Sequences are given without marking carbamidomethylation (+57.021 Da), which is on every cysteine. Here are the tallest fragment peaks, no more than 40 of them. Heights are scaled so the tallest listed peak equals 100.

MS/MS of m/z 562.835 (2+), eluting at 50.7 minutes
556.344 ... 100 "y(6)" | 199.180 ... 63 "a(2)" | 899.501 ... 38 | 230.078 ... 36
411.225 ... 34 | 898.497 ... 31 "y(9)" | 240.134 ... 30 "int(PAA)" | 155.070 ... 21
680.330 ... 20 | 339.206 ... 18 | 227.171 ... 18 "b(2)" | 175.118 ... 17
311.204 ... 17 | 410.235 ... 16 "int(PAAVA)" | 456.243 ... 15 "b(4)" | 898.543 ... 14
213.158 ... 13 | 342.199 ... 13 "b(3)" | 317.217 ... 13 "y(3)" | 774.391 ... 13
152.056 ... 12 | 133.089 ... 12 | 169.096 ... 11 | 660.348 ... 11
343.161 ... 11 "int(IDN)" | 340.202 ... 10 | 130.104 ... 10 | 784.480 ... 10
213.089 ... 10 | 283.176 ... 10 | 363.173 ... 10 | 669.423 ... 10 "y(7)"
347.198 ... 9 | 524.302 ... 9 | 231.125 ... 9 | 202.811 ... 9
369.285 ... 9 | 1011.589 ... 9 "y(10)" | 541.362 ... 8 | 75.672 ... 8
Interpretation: LIDNIPAAVAK, secure
Modified residues: none
Calculated monoisotopic mass: 1123.6601 Da
Cleavages seen: 6 of 10
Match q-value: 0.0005
From protein: Uncharacterized protein (CHLRE_10g446900v5, A0A2K3DAW8)
Position in protein: 121-131
Species: Chlamydomonas reinhardtii
Observed mass: 1123.655 Da
Residues the ladder does not order: P6-A8, V9-K11

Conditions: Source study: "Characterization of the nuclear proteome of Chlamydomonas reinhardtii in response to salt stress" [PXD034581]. Organism of origin: Chlamydomonas reinhardtii. Enzyme: trypsin. Note that the instrument was maXis.